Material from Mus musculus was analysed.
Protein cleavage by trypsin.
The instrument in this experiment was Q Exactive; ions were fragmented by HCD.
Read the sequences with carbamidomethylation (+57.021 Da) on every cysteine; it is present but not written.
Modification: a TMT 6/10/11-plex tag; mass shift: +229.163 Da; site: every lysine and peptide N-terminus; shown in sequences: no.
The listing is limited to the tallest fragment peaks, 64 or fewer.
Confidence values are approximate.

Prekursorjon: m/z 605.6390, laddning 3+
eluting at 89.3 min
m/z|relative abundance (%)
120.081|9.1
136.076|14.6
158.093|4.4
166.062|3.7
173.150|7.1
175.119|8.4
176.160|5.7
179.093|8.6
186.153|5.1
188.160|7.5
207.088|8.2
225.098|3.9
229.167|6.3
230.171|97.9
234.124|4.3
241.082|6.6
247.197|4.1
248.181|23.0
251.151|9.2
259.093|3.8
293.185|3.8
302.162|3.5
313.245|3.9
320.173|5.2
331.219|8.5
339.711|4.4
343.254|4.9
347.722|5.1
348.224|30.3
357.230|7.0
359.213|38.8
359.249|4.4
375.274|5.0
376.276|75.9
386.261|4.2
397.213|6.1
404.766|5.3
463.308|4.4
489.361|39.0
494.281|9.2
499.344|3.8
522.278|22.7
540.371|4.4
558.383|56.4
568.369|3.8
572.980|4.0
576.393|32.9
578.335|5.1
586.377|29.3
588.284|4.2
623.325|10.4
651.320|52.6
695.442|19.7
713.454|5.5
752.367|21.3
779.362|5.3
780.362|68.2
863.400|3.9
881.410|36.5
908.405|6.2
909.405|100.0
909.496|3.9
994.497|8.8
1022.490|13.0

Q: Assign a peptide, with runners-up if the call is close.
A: {"EYEEEIHS(ph)LK": 0.99}

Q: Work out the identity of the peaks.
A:
- 136.076: Y immonium
- 230.171: tag ion
- 241.082: int. EE-H2O
- 251.151: int. IH
- 259.093: int. EE
- 320.173: y3-NH3++
- 331.219: a1
- 348.224: y4-H3PO4++
- 359.213: b1
- 359.249: y1-NH3
- 376.276: y1
- 397.213: y4++
- 404.766: y5-H3PO4++
- 489.361: y2
- 494.281: a2
- 522.278: b2
- 558.383: y3-H3PO4
- 572.980: parent-H3PO4+++
- 623.325: a3
- 651.320: b3
- 695.442: y4-H3PO4
- 752.367: a4
- 780.362: b4
- 881.410: a5
- 909.405: b5
- 994.497: a6
- 1022.490: b6

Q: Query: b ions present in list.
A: b1, b2, b3, b4, b5 and b6.

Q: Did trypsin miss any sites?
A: No, none.

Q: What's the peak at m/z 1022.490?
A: mz=1022.490; ion=b6; description=the first 6 residues (EYEEEI), charge 1+

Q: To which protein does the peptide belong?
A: Ras/Rap GTPase-activating protein SynGAP (Syngap1, F6SEU4), residues 1194 to 1203.